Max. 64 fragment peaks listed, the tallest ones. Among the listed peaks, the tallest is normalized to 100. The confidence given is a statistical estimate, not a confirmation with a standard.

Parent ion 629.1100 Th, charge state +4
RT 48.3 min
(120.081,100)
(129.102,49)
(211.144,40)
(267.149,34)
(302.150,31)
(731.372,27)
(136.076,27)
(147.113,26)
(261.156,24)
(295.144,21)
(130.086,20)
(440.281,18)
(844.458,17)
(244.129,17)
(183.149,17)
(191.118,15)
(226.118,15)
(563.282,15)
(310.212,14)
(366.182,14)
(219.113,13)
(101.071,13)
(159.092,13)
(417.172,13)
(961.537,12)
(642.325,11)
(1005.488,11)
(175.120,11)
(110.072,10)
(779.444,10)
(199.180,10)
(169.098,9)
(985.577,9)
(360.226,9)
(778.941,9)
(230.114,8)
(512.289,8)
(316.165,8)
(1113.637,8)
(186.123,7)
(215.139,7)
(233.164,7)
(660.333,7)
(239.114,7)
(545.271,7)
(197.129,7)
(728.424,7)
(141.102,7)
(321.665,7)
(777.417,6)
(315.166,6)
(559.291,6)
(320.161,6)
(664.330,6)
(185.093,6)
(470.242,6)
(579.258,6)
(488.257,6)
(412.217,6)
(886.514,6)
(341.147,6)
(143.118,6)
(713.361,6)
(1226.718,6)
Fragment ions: immonium F at 120.081, y1-H2O at 129.102, int AFT-H2O at 302.150, b7 at 731.372, y1 at 147.113, y2 at 261.156, y1-NH3 at 130.086, b8 at 844.458, b2 at 244.129, b2-H2O at 226.118, immonium Q at 101.071, b6-H2O at 642.325, y13++ iso1 at 779.444, y8 at 985.577, y3 at 360.226, y13++ at 778.941, int PAF at 316.165, y9 at 1113.637, b6 at 660.333, y12++ at 728.424, b6-H2O++ at 321.665, b5 at 559.291, int AFT at 320.161, b4 at 412.217, y7 at 886.514, b7-H2O at 713.361, y10 at 1226.718
Candidates: {"KDPAFTALLTTQLQVQREIVNK": "confident"}
Modified residues: none
Bond coverage: 15 of 21
Source protein: Cysteine-rich secretory protein 2 (CRISP2, P16562)
Position in protein: 22-43
Observed mass: 2512.411 Da
Order taken from the database: K1-D2, P3-A4, T11-Q12, Q16-I19

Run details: The sample originates from Homo sapiens. Experimental condition: material: ejaculated spermatozoa. The data were collected using HCD fragmentation.